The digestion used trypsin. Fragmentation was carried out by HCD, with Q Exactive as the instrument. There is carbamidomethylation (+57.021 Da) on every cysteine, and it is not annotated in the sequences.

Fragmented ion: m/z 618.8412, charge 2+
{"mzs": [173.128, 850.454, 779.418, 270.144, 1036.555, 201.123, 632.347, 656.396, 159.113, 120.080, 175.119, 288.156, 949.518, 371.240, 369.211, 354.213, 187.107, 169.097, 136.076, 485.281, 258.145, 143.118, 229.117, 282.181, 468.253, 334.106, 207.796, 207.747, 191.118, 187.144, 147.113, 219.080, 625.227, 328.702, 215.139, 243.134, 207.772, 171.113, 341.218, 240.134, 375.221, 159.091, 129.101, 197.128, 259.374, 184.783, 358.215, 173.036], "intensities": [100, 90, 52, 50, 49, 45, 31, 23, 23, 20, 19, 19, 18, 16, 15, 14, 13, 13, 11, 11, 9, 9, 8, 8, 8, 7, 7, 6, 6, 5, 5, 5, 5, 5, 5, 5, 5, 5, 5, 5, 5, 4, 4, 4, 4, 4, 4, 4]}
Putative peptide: SLSVAFFNPVR - 99%
Modified residues: none
Chemical formula: C58H89N15O15
Mass error: +1.3 ppm
Intensity explained: 81%
Neutral mass: 1235.668 Da
Marked peaks: 120.080: imm F, 143.118: int. VA-CO, 159.113: int. SV-CO, 169.097: int. SV-H2O, 171.113: int. VA, 173.128: a2, 175.119: y1, 187.107: int. SV, 197.128: int. PV, 201.123: b2, 240.134: int. SVA-H2O, 258.145: int. SVA, 270.144: b3-H2O, 288.156: b3, 354.213: y3-NH3, 369.211: b4-H2O, 371.240: y3, 468.253: y4-NH3, 485.281: y4, 632.347: y5, 779.418: y6, 850.454: y7, 949.518: y8, 1036.555: y9